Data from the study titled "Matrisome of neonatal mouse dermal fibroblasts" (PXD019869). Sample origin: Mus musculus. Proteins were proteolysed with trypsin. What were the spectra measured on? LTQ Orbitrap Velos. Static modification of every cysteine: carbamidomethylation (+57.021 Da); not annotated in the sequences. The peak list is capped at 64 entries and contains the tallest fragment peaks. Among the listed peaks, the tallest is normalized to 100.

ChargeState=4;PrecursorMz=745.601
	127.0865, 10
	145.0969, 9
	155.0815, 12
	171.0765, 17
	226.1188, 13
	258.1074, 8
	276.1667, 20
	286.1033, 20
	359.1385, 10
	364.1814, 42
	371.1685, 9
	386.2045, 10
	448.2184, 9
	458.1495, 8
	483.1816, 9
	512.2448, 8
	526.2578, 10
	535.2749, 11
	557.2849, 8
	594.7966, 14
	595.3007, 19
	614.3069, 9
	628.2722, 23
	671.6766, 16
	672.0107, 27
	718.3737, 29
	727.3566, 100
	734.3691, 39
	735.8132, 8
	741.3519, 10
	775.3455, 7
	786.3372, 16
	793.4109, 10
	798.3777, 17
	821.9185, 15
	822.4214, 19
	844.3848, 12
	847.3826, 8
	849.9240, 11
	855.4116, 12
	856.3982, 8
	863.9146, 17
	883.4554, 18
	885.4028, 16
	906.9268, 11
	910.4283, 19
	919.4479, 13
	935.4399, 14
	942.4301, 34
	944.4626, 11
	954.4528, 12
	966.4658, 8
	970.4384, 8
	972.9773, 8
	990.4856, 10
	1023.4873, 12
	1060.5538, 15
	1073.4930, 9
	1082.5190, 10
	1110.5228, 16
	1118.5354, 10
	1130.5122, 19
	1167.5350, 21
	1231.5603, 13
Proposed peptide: NGEKGETGAP[+15.9949]GLKGENGLP[+15.9949]GDNGAP[+15.9949]GPMGPR
Reliability: 0.30
Neutral mass: 2978.375 Da
Assignments:
- y7, 727.3566
- y7²⁺, 364.1814
- int P[+15.9949]GD, 286.1033
- b9, 844.3848
- y9, 855.4116
- parent-NH3⁴⁺, 741.3519
- y6, 614.3069
- y5, 557.2849